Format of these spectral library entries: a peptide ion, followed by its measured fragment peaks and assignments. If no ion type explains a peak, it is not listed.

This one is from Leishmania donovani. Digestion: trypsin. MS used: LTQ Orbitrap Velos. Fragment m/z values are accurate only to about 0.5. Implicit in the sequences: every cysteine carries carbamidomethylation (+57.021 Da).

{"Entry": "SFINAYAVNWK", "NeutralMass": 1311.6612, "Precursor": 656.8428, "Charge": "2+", "mz": [207.07, 235.18, 330.19, 333.27, 430.25, 444.19, 445.30, 447.32, 462.27, 505.31, 515.27, 516.25, 533.30, 546.32, 617.42, 678.37, 696.42, 749.39, 750.46, 767.36, 780.48, 848.47, 851.42, 866.51, 965.49, 1078.65, 1166.51], "intensity": [23, 24, 7, 11, 6, 8, 9, 84, 7, 8, 14, 15, 39, 56, 66, 12, 11, 9, 16, 26, 100, 22, 47, 35, 54, 26, 7], "label": ["a2", "b2", "b3-18", "y2", "y3-17", "b4-18", "b4-17", "y3", "b4", "a5", "b5-18", "b5-17", "b5", "y4", "y5", "b6-18", "b6", "b7-18", "b7-17", "b7", "y6", "b8-18", "y7", "b8", "y8", "y9", "b10"]}
Reliability: secure, 99%

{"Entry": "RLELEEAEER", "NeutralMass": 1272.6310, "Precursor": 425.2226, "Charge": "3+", "mz": [129.11, 157.15, 175.13, 242.16, 270.30, 304.18, 321.17, 381.24, 399.24, 433.22, 476.94, 486.20, 504.30, 512.42, 633.35, 641.35, 770.40], "intensity": [30, 14, 55, 18, 14, 100, 14, 22, 35, 79, 12, 19, 70, 100, 64, 61, 27], "label": ["a1", "y1-18", "y1", "a2", "b2", "y2", "b5^2", "b3-18", "b3", "y3", "b8-18^2", "y4-18 or b8^2", "y4", "b4", "y5", "b5", "b6"]}
Reliability: secure, 99%